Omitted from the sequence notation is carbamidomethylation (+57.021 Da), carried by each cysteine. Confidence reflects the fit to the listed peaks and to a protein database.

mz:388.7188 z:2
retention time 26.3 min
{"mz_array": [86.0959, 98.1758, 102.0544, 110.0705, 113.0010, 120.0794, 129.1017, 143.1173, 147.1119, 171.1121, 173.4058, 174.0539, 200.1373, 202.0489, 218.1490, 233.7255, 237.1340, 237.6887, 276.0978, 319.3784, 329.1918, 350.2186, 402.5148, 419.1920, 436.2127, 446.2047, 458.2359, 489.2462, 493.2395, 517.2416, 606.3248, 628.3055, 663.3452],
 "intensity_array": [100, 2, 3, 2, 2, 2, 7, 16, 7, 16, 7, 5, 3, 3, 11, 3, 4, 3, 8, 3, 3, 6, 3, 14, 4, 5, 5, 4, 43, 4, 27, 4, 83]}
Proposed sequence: LGLGW[Dioxidation]AK 90%
Calculated mass: 775.4228 Da
Precursor error: +0.3 ppm
Share of listed intensity explained: 84%
Bond coverage: 6 of 6
Organism: Ferrimicrobium acidiphilum
Ions assigned: 147.1119 [y1] | 218.1490 [y2] | 436.2127 [y3] | 493.2395 [y4] | 606.3248 [y5] | 663.3452 [y6] | 171.1121 [b2] | 129.1017 [y1-H2O] | 200.1373 [y2-H2O] | 419.1920 [y3-NH3] | 143.1173 [a2] | 276.0978 [internal-GW[Dioxidation]] | 446.2047 [internal-GLGW[Dioxidation]] | 86.0959 [L/I immonium]

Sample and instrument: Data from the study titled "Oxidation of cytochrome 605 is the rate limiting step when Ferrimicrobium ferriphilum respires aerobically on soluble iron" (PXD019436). Sample origin: Ferrimicrobium acidiphilum DSM 19497. Proteins were proteolysed with trypsin. Recorded with HCD fragmentation (instrument: Orbitrap Fusion).